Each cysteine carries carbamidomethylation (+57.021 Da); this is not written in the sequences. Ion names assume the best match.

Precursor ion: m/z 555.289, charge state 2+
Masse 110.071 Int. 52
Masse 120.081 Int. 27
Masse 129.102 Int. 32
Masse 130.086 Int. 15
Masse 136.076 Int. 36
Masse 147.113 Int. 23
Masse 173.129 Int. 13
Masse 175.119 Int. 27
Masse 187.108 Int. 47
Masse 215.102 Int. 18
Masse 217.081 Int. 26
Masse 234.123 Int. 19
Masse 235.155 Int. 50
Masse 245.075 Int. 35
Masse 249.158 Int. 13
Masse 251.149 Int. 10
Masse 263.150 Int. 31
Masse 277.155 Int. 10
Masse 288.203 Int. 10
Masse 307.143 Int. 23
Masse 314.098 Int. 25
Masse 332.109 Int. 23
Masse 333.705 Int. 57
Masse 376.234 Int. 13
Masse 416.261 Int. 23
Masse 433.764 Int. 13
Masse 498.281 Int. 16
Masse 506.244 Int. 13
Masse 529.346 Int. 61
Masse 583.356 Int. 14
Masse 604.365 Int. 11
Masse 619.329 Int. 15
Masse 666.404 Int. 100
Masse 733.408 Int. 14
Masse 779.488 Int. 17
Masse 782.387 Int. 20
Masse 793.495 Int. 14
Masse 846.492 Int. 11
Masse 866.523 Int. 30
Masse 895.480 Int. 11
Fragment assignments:
147.11 → y1 +K
506.24 → y4 +TEE
619.33 → y5 +L
782.39 → y6 +Y
895.48 → y7 +I
215.10 → b2 +DV
129.10 → y1-18
130.09 → y1-17
187.11 → a2
136.08 → Y immonium
Peptide: DVIYLTEEK
Chance of being right: 0.99
Modified residues: none; Calculated monoisotopic mass: 1108.5652 Da; Explained intensity: 22%; Bonds covered: 5 of 8; Taxon: Mus musculus; Neutral mass: 1108.563 Da; Order not shown by the fragments: D1-V2, T6-E8

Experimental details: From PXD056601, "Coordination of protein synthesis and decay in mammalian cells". Species of origin: Mus musculus. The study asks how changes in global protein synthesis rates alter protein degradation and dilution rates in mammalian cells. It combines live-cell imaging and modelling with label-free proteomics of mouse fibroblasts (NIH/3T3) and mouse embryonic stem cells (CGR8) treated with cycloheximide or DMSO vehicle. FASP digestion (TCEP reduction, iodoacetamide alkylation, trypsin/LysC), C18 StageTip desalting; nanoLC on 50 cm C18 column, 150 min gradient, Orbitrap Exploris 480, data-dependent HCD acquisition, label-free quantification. Proteins were digested with trypsin. The mass spectrometer used was Orbitrap Exploris 480, with HCD as the fragmentation method.